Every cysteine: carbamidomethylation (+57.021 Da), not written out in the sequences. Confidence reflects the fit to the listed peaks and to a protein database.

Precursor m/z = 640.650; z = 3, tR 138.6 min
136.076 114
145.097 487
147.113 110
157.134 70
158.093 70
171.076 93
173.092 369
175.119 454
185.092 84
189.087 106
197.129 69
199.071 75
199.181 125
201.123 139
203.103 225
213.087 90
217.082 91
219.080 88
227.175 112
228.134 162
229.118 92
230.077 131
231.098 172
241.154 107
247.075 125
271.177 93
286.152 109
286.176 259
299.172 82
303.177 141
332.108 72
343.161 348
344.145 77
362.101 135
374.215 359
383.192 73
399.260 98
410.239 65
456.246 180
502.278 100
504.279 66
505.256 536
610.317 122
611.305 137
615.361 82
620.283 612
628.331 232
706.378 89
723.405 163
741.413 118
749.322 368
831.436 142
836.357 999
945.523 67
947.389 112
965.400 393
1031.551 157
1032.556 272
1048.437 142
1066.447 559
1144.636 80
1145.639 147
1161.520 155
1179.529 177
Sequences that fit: {"TALLNDLLTESEDMAQR": 0.99}
Modified residues: none | Calculated monoisotopic mass: 1918.9306 Da | Intensity explained: 78% | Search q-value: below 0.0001 | Neutral mass: 1918.928 Da | Order not fixed by the main ion series: T1-A2, N5-D6
Fragment annotation: y7 = 836.357; y5 = 620.283; y9 = 1066.447; y4 = 505.256; a2 = 145.097; y1 = 175.119; y8 = 965.400; b2 = 173.092; y6 = 749.322; y3 = 374.215; internal-LND = 343.161; b3 = 286.176; b6 = 628.331; internal-TE-CO = 203.103; internal-LLND = 456.246; y10 = 1179.529; internal-TE = 231.098; b7-H2O = 723.405; internal-LN = 228.134; y10-H2O = 1161.520; y9-H2O = 1048.437; y2 = 303.177; internal-DL-CO = 201.123; b6-NH3 = 611.305; internal-ND = 230.077; internal-LL-CO = 199.181; b6-H2O = 610.317; b7 = 741.413; internal-LL = 227.175; y8-H2O = 947.389; y2-NH3 = 286.152; internal-ES-CO = 189.087; b4 = 399.260; internal-DL = 229.118; internal-ES = 217.082; internal-TE-H2O = 213.087; internal-ES-H2O = 199.071; internal-SED = 332.108; y1-NH3 = 158.093
Probably co-isolated: MDDLAGGLISLSELHAFK, 3+, precursor 639.66. Ions: y1 = 147.113; b2 = 247.075; b3 = 362.101; y4 = 502.278; y5 = 615.361; y7 = 831.436; y9 = 1031.551; y10 = 1144.636

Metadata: Sample from Dicentrarchus labrax. The digest was prepared with trypsin. MS/MS acquired on Q Exactive.